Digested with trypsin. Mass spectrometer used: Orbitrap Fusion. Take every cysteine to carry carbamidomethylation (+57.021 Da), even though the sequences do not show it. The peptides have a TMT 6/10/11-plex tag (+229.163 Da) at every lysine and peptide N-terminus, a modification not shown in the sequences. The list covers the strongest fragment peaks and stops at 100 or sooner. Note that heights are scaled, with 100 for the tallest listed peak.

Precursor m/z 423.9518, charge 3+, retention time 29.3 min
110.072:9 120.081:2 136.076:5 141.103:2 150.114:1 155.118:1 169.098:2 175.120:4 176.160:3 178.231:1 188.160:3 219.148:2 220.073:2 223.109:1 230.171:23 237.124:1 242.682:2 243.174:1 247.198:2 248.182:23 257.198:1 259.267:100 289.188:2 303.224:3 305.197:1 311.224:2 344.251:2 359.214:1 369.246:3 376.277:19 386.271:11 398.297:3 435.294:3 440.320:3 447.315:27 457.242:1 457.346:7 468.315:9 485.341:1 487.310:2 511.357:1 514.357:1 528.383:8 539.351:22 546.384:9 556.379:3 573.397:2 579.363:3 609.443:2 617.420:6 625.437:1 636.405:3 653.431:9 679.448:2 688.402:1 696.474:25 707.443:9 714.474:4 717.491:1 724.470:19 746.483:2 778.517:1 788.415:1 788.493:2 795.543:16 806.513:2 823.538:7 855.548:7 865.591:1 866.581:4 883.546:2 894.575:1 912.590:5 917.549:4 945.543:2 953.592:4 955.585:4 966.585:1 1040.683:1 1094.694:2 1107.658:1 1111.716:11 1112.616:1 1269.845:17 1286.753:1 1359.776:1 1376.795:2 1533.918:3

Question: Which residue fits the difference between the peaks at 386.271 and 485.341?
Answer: That is a gap of 99.070, so it matches valine (V) (residue mass 99.068).

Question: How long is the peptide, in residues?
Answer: Peptide length = 8 residues.

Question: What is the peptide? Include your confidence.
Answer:
1. RVAPAVAK 99%

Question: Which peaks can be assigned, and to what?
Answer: 230.171 tag ion; 243.174 b2 2+; 376.277 y1; 386.271 b1; 447.315 y2; 457.346 a2; 468.315 b2-NH3; 485.341 b2; 528.383 a3; 539.351 b3-NH3; 546.384 y3; 556.379 b3; 617.420 y4; 625.437 a4; 636.405 b4-NH3; 653.431 b4; 696.474 a5; 707.443 b5-NH3; 714.474 y5; 724.470 b5; 795.543 a6; 806.513 b6-NH3; 823.538 b6; 866.581 a7; 894.575 b7; 1269.845 precursor

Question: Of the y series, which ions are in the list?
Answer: y1, y2, y3, y4 and y5.

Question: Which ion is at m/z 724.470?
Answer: m/z 724.470, ion b5, the first 5 residues (RVAPA), charge 1+.